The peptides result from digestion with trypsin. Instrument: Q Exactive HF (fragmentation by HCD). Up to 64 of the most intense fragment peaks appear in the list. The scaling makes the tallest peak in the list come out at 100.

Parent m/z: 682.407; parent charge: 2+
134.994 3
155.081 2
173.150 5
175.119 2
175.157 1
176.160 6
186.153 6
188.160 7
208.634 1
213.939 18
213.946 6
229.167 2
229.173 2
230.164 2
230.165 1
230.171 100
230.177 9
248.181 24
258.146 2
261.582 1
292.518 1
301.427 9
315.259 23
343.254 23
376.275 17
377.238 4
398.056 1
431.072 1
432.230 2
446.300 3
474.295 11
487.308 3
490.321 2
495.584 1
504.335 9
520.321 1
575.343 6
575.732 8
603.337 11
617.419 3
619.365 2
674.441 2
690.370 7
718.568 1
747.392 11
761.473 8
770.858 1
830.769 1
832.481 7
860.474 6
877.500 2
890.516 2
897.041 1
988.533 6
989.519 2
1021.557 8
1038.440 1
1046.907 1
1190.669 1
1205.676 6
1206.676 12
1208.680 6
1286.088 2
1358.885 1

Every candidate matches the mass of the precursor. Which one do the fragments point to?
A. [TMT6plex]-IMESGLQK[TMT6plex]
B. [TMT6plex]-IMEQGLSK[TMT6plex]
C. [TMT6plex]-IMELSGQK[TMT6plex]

Result: A, [TMT6plex]-IMESGLQK[TMT6plex]. b and y ions with a match: 14 for A, 8 for B and 10 for C.

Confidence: confident, 99%
Annotation: {"cleaved tag": 230.171, "b1": 343.254, "a1": 315.259, "y1": 376.275, "b5": 747.392, "b2": 474.295, "b3": 603.337, "y2": 504.335, "y7": 1021.557, "y5": 761.473, "a6": 832.481, "b4": 690.370, "b6": 860.474, "b7": 988.533, "a3": 575.343, "y2-NH3": 487.308, "y3": 617.419, "a2": 446.300, "y4": 674.441, "int(SGL)": 258.146, "y6": 890.516}